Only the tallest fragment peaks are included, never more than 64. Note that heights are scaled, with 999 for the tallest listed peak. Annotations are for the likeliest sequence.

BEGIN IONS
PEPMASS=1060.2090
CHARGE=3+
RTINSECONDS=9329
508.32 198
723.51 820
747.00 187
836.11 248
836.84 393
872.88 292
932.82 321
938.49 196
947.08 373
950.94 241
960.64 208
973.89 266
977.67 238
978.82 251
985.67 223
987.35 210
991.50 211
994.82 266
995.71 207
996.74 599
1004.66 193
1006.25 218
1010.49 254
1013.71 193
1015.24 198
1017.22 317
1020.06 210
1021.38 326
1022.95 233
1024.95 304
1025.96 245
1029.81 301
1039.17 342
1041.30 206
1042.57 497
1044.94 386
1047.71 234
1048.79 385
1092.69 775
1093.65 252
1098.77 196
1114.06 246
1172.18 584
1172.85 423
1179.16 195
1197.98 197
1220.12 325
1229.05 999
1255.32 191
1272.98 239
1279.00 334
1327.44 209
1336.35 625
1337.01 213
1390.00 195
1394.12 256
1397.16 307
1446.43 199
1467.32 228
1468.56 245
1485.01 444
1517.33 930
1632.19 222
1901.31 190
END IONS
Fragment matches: y4 at 508.32 | y6 at 723.51 | y7 at 836.84 | y10 at 1092.69 | y12 at 1279.00 | y26^2 at 1397.16 | y29^3 at 1022.95 | b14 at 1485.01 | b15 at 1632.19 | b18 at 1901.31 | b19^2 at 994.82 | b23^2 at 1172.18 | b24^2 at 1229.05 | b26^2 at 1336.35 | b27^2 at 1394.12 | b28^2 at 1467.32 | y9-NH3 at 1004.66 | b19-H2O^2 at 985.67 | b24-H2O^2 at 1220.12 | b26-H2O^2 at 1327.44 | y10 iso1 at 1093.65
Assignment: IEGSLEEVVKDADVFIGVSVANALSQDM[Oxidation]VK
Probability: 0.99
Mods: oxidation on M28 | Elemental formula: C138H228N34O49S | Share of listed intensity explained: 40% | Backbone bonds with an ion: 12 of 29 | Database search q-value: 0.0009 | Source protein: NADP-dependent malic enzyme, malate dehydrogenase (maeB, A0A0H3K8Z1) | Observed mass: 3177.605 Da | Order not fixed by the main ion series: E2-S4, L5-V14, I16-V18, A21-A23, S25-Q26, V29-K30

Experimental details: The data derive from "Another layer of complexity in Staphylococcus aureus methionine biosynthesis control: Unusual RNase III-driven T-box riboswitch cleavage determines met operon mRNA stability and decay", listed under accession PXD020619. The analysed material came from Staphylococcus aureus subsp. aureus str. Newman. Recorded for this sample: strain: Newman; material: cells; medium: chemically defined medium without methionine; treatment: methionine addition after methionine deprivation; dose: 10 mM methionine; time: 60 min after methionine addition; method: Orbitrap Elite, label-free. The digest was prepared with trypsin. Fragmentation technique: CID. Low-resolution MS/MS; allow 0.5 m/z on fragment masses.